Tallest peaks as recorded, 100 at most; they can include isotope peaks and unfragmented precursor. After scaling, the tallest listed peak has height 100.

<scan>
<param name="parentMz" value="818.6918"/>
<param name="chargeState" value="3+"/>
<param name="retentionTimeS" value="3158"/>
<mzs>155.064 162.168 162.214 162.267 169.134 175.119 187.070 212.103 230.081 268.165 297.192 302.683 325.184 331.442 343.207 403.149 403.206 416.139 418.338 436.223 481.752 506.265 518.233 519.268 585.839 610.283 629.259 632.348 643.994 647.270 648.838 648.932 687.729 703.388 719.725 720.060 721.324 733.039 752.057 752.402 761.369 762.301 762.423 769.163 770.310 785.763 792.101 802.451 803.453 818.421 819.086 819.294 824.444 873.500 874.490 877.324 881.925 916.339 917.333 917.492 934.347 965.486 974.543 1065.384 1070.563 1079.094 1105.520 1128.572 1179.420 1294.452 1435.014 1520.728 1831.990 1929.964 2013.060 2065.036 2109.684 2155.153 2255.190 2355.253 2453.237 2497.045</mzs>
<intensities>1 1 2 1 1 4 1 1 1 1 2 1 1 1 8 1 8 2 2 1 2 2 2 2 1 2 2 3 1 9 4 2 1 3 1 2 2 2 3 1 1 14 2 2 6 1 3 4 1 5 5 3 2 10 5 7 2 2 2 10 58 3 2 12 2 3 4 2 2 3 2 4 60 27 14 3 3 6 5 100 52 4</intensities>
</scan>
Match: GLPVAHNIATGEDNMGDDEDNNR
Match confidence: 99%
Formula: C97H152N32O41S
Monoisotopic mass: 2453.0513 Da
Precursor error: +0.9 ppm
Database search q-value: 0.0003
Identified fragments:
175.119 y1
403.206 y3
518.233 y4
647.270 y5
762.301 y6
877.324 y7
934.347 y8
1065.384 y9
1179.420 y10
1294.452 y11
268.165 b3
802.451 b8
873.500 b9
974.543 b10
1520.728 b15
629.259 y5-H2O
916.339 y8-H2O
416.139 internal GEDN
519.268 internal PVAHN
632.348 internal PVAHNI
803.453 b8 isotope

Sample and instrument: Taxonomy: Carassius carassius. Conditions of this sample: material: brain; extract: phosphopeptides (TiO2 enrichment). Digestion: trypsin. Recorded on Q Exactive.